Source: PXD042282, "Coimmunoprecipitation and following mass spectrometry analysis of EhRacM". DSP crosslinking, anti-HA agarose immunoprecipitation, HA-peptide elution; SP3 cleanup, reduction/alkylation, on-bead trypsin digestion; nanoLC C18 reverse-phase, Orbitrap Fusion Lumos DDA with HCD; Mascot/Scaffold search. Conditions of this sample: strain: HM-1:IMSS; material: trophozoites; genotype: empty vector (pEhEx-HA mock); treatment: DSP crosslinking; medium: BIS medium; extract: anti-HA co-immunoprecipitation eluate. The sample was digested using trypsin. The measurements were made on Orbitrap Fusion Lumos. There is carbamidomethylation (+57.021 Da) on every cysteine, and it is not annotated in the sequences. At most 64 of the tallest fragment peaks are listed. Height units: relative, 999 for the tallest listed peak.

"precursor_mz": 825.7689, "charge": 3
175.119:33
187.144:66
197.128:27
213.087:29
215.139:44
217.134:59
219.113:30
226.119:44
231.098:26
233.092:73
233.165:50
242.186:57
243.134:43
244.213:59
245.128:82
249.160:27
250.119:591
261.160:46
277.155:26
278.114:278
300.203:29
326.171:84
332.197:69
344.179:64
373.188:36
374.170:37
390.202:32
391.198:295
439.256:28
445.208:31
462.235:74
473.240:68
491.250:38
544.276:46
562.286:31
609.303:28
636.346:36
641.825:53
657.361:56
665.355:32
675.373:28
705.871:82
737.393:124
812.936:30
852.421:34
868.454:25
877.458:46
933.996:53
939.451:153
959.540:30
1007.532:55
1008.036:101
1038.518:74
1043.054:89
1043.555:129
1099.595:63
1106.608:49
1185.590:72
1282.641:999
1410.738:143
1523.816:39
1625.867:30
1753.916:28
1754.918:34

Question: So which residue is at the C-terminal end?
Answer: R (arginine).

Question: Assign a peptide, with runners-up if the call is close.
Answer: NYLAFIETLKPFVSDTYQVAR (99%)

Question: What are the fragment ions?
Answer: 175.12 y1; 636.35 y5; 737.39 y6; 852.42 y7; 939.45 y8; 1038.52 y9; 1185.59 y10; 1282.64 y11; 641.83 y11 2+; 1410.74 y12; 705.87 y12 2+; 1523.82 y13; 812.94 y14 2+; 1753.92 y15; 877.46 y15 2+; 934.00 y16 2+; 1007.53 y17 2+; 1043.05 y18 2+; 1099.60 y19 2+; 278.11 b2; 391.20 b3; 462.24 b4; 609.30 b5; 868.45 y15-H2O 2+; 373.19 b3-H2O; 374.17 b3-NH3; 445.21 b4-NH3; 250.12 a2; 187.14 internal-TL-CO; 197.13 internal-TL-H2O; 213.09 internal-ET-H2O; 215.14 internal-TL; 217.13 internal-PF-CO; 219.11 internal-AF; 231.10 internal-ET; 233.17 internal-FI-CO; 242.19 internal-LK; 243.13 internal-IE; 245.13 internal-PF; 249.16 internal-YL-CO; 261.16 internal-FI; 277.16 internal-YL; 326.17 internal-IET-H2O; 332.20 internal-LAF; 344.18 internal-IET; 390.20 internal-FIE; 491.25 internal-FIET; 1008.04 y17 2+ isotope; 1043.56 y18 2+ isotope; 1754.92 y15 isotope

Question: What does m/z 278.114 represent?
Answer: The ion at m/z 278.114 is b2, corresponding to the first 2 residues (NY), charge 1+.

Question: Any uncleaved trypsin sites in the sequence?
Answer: None.